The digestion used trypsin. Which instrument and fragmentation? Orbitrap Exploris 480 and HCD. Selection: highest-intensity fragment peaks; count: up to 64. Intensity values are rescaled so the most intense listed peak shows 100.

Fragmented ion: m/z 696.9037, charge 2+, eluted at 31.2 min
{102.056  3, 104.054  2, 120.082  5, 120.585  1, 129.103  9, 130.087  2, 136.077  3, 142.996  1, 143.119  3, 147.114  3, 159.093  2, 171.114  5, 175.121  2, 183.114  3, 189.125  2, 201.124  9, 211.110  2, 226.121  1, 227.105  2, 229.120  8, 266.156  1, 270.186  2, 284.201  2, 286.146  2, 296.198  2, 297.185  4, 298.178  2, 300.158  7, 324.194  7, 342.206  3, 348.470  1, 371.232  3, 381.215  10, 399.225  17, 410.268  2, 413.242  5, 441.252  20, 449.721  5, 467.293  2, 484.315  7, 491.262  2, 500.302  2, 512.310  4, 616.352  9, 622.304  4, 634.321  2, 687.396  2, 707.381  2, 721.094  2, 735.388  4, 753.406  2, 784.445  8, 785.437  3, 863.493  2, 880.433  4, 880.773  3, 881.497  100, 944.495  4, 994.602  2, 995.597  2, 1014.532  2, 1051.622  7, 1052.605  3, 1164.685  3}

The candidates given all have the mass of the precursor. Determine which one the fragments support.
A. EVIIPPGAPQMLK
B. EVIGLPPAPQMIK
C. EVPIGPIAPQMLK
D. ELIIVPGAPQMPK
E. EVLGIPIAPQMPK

B, EVIGLPPAPQMIK. b and y ions matched to peaks: 6 for A, 11 for B, 5 for C, 1 for D and 9 for E.

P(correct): 99%
Peak assignments: 147.114 = y1, 616.352 = y5, 687.396 = y6, 784.445 = y7, 881.497 = y8, 441.252 = y8++, 1164.685 = y11, 229.120 = b2, 342.206 = b3, 399.225 = b4, 512.310 = b5, 129.103 = y1-H2O, 130.087 = y1-NH3, 211.110 = b2-H2O, 324.194 = b3-H2O, 381.215 = b4-H2O, 102.056 = a1, 201.124 = a2, 371.232 = a4, 484.315 = a5, 143.119 = IG-CO internal, 171.114 = IG internal, 226.121 = PQ internal, 270.186 = VIG internal, 284.201 = IGL internal, 491.262 = PPAPQ internal, 622.304 = PPAPQM internal, 104.054 = imm M